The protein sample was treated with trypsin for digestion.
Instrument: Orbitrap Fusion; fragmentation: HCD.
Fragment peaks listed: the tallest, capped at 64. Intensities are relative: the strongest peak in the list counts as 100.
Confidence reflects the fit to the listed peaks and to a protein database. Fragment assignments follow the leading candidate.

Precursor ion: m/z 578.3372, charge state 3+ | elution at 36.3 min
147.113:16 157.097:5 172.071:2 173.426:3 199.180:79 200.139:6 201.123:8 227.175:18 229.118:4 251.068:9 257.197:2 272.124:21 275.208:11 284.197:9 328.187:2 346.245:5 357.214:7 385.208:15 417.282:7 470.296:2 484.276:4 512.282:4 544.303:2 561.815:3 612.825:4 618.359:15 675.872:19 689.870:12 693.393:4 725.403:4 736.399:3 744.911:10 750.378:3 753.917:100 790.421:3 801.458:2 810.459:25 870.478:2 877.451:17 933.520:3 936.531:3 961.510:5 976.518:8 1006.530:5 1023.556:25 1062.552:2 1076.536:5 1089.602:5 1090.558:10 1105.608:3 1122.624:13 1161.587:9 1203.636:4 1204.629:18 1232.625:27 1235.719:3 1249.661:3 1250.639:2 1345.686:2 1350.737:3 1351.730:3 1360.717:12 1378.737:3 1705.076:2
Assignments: 147.11 -> y1, 157.10 -> internal GV, 199.18 -> a2, 200.14 -> internal AK, 201.12 -> internal DL-28, 227.18 -> b2, 229.12 -> internal DL, 257.20 -> y2-18, 272.12 -> internal GVD, 275.21 -> y2, 284.20 -> b3, 328.19 -> internal VDL, 346.25 -> y3, 385.21 -> internal IGVD, 417.28 -> y4, 512.28 -> y9^2, 561.82 -> y10^2, 618.36 -> y11^2, 675.87 -> y12^2, 693.39 -> y6, 725.40 -> y13^2, 744.91 -> y14-18^2, 753.92 -> y14^2, 801.46 -> y15-18^2, 810.46 -> y15^2, 936.53 -> y8, 1006.53 -> y9-17, 1023.56 -> y9, 1105.61 -> y10-17, 1122.62 -> y10, 1235.72 -> y11, 1350.74 -> y12, 1351.73 -> y12 13C
Interpretation: IIGVDLVSSRFEAAKK
Assignment confidence: 99%
PTMs: none
Elemental formula: C78H133N21O23
Bonds covered: 13 of 15
Stretches of unproven order: S9-R10, F11-E12